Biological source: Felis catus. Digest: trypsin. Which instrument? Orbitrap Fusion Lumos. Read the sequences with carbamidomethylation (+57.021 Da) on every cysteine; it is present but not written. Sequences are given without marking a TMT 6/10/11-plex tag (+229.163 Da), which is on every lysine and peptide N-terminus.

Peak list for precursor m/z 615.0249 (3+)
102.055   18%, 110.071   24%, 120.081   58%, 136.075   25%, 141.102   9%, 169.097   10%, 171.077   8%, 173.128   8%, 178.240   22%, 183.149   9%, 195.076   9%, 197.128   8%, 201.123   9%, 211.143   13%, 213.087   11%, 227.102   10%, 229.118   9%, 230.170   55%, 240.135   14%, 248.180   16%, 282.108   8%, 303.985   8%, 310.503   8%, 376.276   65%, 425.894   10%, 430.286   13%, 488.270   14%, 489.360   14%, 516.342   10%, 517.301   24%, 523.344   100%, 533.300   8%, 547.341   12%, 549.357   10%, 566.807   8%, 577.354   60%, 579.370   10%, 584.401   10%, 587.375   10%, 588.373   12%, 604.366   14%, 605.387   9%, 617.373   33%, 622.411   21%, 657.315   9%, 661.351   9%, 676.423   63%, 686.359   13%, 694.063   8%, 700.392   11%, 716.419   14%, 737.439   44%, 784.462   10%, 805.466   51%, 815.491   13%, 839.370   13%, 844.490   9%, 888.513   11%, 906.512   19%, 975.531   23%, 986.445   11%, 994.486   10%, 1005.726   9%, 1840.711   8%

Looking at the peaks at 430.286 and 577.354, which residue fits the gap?
The gap equals 147.068 and corresponds to phenylalanine (F), which has a residue mass of 147.068.

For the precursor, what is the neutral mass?
1842.053 Da = 3 × (m/z − 1.00728).

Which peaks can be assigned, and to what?
523.344 = y2, 376.276 = y1, 676.423 = b4, 577.354 = b3, 120.081 = immonium F, 230.170 = tag ion, 805.466 = b5, 737.439 = y4, 975.531 = b7-18, 622.411 = y3, 906.512 = b6, 102.055 = immonium E, 430.286 = b2, 549.357 = a3, 201.123 = SL internal, 605.387 = y3-17, 229.118 = VE internal, 173.128 = SL-28 internal

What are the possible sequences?
1. SLFVETSLDVFK (99%)
Apparently also in the isolation window: MVGVPAAFDM(ox)MLTGR, 3+, precursor 614.32. Ions: 517.301 = b3, 784.462 = b6, 839.370 = y7, 986.445 = y8